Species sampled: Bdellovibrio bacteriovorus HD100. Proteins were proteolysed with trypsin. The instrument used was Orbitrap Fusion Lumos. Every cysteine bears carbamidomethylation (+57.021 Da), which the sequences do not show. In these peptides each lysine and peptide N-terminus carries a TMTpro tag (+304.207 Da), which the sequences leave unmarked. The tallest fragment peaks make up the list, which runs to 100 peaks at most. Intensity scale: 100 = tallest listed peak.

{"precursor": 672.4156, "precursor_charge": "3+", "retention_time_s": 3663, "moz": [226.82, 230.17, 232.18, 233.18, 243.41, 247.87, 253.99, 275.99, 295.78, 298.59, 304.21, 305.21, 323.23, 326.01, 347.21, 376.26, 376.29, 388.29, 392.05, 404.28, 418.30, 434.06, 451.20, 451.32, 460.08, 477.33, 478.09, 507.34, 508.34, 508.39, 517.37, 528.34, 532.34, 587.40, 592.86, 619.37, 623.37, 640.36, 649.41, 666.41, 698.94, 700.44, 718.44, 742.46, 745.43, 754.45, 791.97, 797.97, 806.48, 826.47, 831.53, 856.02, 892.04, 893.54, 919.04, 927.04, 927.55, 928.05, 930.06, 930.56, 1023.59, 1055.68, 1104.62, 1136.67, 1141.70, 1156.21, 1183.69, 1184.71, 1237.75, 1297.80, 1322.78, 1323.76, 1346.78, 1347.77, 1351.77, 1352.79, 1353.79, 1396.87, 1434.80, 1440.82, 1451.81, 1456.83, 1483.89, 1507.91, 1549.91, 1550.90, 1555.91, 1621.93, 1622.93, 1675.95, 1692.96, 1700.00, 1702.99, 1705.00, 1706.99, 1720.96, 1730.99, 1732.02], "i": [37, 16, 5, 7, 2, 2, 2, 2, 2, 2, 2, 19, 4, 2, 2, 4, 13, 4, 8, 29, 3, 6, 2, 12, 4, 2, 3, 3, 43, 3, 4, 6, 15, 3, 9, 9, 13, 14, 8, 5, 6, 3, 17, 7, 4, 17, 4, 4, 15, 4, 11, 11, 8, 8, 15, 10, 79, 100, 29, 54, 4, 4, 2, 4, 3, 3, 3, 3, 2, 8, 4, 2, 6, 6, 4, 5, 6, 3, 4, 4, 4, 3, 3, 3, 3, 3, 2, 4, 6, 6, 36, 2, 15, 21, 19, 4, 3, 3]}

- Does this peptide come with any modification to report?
  None to report.

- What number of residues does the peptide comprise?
  A total of 10 residues.

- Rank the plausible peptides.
    VQSVLEKDGK - 0.99

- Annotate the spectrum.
  - y2, 508.34
- b1, 404.28
- intact tag, 305.21
- b4, 718.44
- b8^2+, 754.45
- y9^2+, 806.48
- b2, 532.34
- a1, 376.29
- y3, 623.37
- y1, 451.32
- b5, 831.53
- y5^2+, 592.86
- b3, 619.37
- y6^2+, 649.41
- y6, 1297.80
- y8^2+, 742.46
- y4^2+, 528.34
- y7^2+, 698.94
- prec-18^3+, 666.41
- y9-17^2+, 797.97
- y4, 1055.68
- y7, 1396.87
- y5, 1184.71
- b4-18, 700.44
- y8, 1483.89
- b8, 1507.91

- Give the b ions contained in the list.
  b1, b2, b3, b4, b5 and b8.